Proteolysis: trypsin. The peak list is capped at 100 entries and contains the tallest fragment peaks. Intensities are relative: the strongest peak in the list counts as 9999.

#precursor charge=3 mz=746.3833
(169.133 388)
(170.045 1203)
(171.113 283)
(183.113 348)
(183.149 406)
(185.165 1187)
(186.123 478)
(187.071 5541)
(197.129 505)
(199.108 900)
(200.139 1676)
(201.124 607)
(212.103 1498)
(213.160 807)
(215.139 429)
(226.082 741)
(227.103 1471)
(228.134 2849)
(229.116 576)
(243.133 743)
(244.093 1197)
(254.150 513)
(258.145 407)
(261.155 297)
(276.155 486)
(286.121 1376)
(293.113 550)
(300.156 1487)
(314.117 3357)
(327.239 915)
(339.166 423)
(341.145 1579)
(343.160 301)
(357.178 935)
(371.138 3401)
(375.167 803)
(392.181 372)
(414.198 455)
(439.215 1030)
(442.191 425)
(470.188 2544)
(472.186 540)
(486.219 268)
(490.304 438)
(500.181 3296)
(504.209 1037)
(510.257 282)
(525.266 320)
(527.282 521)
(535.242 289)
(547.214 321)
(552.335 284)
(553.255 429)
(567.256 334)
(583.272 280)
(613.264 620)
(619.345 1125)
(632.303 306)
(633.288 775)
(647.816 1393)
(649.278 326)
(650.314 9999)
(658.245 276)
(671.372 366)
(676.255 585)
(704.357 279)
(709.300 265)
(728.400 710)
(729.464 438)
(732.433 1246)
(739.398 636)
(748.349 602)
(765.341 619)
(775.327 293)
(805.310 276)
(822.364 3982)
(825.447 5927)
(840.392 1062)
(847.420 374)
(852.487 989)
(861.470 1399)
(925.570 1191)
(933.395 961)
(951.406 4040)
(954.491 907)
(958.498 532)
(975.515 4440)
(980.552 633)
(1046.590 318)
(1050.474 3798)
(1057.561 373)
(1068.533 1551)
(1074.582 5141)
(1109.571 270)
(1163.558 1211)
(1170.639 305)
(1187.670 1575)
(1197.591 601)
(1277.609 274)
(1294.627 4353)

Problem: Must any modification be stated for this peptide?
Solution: No, there is none to report.

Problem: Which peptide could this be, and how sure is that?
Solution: KVVYEIENVLVEGDPNYEK
Conf.: 99%

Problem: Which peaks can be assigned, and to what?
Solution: 276.155 -> y2, 439.215 -> y3, 650.314 -> y5, 765.341 -> y6, 822.364 -> y7, 951.406 -> y8, 1050.474 -> y9, 1163.558 -> y10, 327.239 -> b3, 490.304 -> b4, 619.345 -> b5, 732.433 -> b6, 861.470 -> b7, 975.515 -> b8, 1074.582 -> b9, 1187.670 -> b10, 258.145 -> y2-H2O, 632.303 -> y5-H2O, 633.288 -> y5-NH3, 933.395 -> y8-H2O, 1057.561 -> b9-NH3, 1170.639 -> b10-NH3, 1046.590 -> a9, 339.166 -> int(IEN-H2O), 343.160 -> int(ENV), 357.178 -> int(IEN), 375.167 -> int(PNY), 392.181 -> int(VYE), 486.219 -> int(EIEN), 504.209 -> int(PNYE), 535.242 -> int(YEIE)